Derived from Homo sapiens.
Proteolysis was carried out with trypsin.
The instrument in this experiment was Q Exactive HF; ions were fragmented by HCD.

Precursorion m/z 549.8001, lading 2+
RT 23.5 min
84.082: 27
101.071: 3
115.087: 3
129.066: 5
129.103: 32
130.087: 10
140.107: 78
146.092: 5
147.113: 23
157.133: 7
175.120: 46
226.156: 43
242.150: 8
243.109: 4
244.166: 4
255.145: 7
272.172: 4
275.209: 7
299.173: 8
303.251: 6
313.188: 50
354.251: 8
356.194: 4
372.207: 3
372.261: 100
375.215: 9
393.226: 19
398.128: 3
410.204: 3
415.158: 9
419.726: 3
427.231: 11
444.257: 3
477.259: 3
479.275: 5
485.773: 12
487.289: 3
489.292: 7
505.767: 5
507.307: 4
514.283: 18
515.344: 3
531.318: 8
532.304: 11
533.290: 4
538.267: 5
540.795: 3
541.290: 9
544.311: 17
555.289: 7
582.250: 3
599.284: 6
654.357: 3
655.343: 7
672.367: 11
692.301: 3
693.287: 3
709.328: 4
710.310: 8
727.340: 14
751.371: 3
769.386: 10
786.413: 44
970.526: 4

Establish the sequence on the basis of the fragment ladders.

The neutral mass of the precursor (m/z 549.8001, 2+) is 1097.586 Da.

y series, read from the C-terminus, starting from water plus a proton (19.018):
y1 147.113: +128.095 = K
y2 275.209: +128.096 = K
y3 372.261: +97.052 = P
y4 487.289: +115.028 = D
y5 544.311: +57.022 = G
y6 672.367: +128.056 = Q
y7 786.413: +114.046 = N
y? 970.526: +184.113 = perhaps A + L/I (order unknown)
Final y -> MH+: 128.07 = perhaps Q, or A + G (order unknown)

b series, read from the N-terminus, beginning at a proton (1.007):
b? 129.066: +128.059 = perhaps Q, or A + G (order unknown)
b? 313.188: +184.122 = perhaps A + L/I (order unknown)
b? 427.231: +114.043 = N
b? 555.289: +128.058 = Q
b? 727.340: +172.051 = perhaps D + G (order unknown)
Subtract the last b ion from the whole peptide (MH+, less water): 353.24 = an unresolved gap

Combined: {128.059}{184.122}NQGDPKK. These steps give only the mass of each gap.

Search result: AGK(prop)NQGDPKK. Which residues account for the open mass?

AG accounts for the 128.059 gap (calc. 128.059).
K(prop) accounts for the 184.122 gap (calc. 184.121).
The peptide's calculated mass is 1097.583 Da.

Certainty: 0.90
Fragment annotation:
| m/z | ion |
|---|---|
| 147.11 | y1 |
| 275.21 | y2 |
| 372.26 | y3 |
| 487.29 | y4 |
| 544.31 | y5 |
| 672.37 | y6 |
| 786.41 | y7 |
| 970.53 | y8 |
| 485.77 | y8++ |
| 514.28 | y9++ |
| 129.07 | b2 |
| 313.19 | b3 |
| 427.23 | b4 |
| 555.29 | b5 |
| 727.34 | b7 |
| 129.10 | y1-H2O |
| 130.09 | y1-NH3 |
| 354.25 | y3-H2O |
| 654.36 | y6-H2O |
| 655.34 | y6-NH3 |
| 769.39 | y7-NH3 |
| 477.26 | y8-NH3++ |
| 505.77 | y9-NH3++ |
| 410.20 | b4-NH3 |
| 538.27 | b5-NH3 |
| 709.33 | b7-H2O |
| 710.31 | b7-NH3 |
| 101.07 | a2 |
| 540.80 | p-H2O++ |
| 541.29 | p-NH3++ |
| 226.16 | internal-PK |
| 242.15 | internal-GK(prop) |
| 243.11 | internal-NQ |
| 299.17 | internal-K(prop)N |
| 356.19 | internal-GK(prop)N |
| 415.16 | internal-NQGD |
| 84.08 | imm(K-NH3) |